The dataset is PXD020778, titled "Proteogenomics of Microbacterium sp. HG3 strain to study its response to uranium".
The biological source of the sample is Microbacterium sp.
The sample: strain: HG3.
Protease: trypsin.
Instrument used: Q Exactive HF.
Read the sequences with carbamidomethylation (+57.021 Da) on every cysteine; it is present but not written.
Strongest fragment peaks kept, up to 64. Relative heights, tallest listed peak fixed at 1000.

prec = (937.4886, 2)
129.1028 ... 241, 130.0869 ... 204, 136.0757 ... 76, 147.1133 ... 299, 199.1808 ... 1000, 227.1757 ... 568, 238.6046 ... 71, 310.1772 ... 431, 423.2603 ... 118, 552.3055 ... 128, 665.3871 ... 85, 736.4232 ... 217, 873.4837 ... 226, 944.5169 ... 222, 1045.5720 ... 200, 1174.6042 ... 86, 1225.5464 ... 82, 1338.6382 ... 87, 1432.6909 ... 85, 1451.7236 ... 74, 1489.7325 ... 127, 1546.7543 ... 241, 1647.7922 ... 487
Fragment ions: y1 +K = 147.1133; y2 +Y = 310.1772; y3 +L = 423.2603; y4 +E = 552.3055; y5 +I = 665.3871; y6 +A = 736.4232; y7 +H = 873.4837; y8 +A = 944.5169; y9 +T = 1045.5720; y10 +E = 1174.6042; y13 +GSN = 1432.6909; y14 +G = 1489.7325; y15 +G = 1546.7543; y16 +T = 1647.7922; b2 +II = 227.1757; b15 = 1451.7236; y1-H2O = 129.1028; y1-NH3 = 130.0869; a2 = 199.1808; Imm-Y = 136.0757
Sequence: IITGGGSNETAHAIELYK, very high
Modified residues: none
Formula: C82H132N22O28
Monoisotopic mass: 1872.9581 Da
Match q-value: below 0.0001
Order taken from the database: G6-N8